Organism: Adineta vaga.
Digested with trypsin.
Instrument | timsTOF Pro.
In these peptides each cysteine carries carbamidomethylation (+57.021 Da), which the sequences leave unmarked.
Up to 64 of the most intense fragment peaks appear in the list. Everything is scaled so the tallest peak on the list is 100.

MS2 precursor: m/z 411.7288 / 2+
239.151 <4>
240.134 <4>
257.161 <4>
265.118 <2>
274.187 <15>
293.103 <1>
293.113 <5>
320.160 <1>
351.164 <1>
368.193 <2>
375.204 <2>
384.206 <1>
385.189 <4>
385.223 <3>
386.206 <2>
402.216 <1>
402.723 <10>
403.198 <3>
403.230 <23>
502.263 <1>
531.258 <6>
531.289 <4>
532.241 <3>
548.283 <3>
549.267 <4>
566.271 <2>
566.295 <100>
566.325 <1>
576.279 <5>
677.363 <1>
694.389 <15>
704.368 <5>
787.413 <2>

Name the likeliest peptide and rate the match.
GAKYEVR
Chance of being right: 0.99

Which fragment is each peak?
239.151 b3-H2O; 240.134 b3-NH3; 257.161 b3; 265.118 int. YE-CO; 274.187 y2; 293.113 int. YE; 385.223 y3-H2O; 386.206 y3-NH3; 402.216 b4-H2O; 402.723 precursor-H2O(2+); 403.198 b4-NH3; 403.230 y3; 531.258 b5-H2O; 532.241 b5-NH3; 548.283 y4-H2O; 549.267 b5; 566.295 y4; 677.363 y5-NH3; 694.389 y5

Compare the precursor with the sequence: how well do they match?
Error +4.2 ppm vs. calculated m/z 411.7271.

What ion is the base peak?
The annotation at m/z 566.295 is y4, which stands for the last 4 residues (YEVR), charge 1+.